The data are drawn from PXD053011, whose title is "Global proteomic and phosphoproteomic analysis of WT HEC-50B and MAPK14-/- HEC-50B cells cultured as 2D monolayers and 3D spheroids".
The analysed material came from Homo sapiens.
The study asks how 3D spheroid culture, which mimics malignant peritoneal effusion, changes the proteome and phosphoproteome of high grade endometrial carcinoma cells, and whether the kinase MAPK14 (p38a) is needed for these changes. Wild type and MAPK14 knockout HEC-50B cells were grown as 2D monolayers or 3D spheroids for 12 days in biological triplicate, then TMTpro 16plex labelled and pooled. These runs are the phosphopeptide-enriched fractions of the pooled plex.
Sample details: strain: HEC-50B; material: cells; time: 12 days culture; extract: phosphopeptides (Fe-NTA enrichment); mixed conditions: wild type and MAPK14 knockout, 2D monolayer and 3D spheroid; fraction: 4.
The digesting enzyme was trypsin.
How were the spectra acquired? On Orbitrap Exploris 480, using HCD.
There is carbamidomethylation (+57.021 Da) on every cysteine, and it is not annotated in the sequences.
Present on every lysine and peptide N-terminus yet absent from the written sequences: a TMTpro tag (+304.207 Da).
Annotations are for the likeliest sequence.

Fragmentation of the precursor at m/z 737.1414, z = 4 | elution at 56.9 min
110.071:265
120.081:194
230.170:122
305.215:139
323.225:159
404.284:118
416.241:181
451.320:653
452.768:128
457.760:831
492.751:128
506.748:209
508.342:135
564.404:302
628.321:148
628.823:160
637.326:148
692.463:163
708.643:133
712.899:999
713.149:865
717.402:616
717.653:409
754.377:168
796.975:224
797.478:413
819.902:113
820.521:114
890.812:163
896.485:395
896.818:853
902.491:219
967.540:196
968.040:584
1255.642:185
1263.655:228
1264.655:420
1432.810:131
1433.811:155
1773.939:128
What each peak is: 451.32 is y1 +K, 564.40 is y2 +I, 692.46 is y3 +Q, 820.52 is y4 +Q, 796.98 is y10 2+, 967.54 is y13 2+ +PED, 416.24 is b5 2+, 506.75 is b6 2+ +T(ph), 457.76 is b6-H3PO4 2+, 1255.64 is b9-H3PO4, 628.32 is b9-H3PO4 2+, 120.08 is immonium F, 305.22 is intact tag, 628.82 is b9-H3PO4 2+ 13C, 797.48 is y10 2+ 13C
Leading candidate: AQNGRT(ph)PEDERNLFIQQIK
ID confidence: fairly confident
Other contenders: none
PTMs: phosphorylation on T6 | Elemental formula: C112[13C]14H208N33[15N]4O41P | Theoretical neutral mass: 2944.5417 Da | Mass error: -1.8 ppm | Intensity explained: 35%